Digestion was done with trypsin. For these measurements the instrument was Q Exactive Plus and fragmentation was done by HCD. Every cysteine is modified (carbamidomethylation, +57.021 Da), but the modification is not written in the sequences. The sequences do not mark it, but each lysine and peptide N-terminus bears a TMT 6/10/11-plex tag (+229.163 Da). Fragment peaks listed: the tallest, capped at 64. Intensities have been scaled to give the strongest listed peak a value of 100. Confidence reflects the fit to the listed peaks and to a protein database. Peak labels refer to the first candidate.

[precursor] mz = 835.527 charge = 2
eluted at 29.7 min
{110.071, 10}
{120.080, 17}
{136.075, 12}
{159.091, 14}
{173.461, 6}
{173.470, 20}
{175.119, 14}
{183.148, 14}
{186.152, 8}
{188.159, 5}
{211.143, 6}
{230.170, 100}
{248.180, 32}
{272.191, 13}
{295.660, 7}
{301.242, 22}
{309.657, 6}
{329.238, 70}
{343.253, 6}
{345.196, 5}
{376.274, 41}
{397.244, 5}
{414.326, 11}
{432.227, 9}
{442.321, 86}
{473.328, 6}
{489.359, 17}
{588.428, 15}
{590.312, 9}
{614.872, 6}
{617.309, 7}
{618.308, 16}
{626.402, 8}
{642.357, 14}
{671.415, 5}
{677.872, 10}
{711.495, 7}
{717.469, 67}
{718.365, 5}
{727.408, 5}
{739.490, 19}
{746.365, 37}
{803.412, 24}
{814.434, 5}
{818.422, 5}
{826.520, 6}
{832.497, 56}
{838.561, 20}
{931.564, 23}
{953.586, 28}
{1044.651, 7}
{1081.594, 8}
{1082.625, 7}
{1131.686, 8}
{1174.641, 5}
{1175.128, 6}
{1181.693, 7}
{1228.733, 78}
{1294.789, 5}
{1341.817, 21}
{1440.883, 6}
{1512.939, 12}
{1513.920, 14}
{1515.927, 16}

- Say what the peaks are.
  y1 at 376.274; y2 at 489.359; y3 at 588.428; y4 at 717.469; y5 at 832.497; y6 at 931.564; y7 at 1044.651; y8 at 1131.686; y9 at 1228.733; y9++ at 614.872; y10 at 1341.817; y10++ at 671.415; b1 at 329.238; b2 at 442.321; b4 at 626.402; b5 at 739.490; b6 at 838.561; b7 at 953.586; b8 at 1082.625; b9 at 1181.693; b10 at 1294.789; a1 at 301.242; a2 at 414.326; a5 at 711.495; precursor-H2O++ at 826.520; int. LP-CO at 183.148; int. LP at 211.143; int. PSIV at 397.244; whole tag at 230.170

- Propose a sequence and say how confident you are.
  VLPSIVN[Deamidated]EVLK (99%)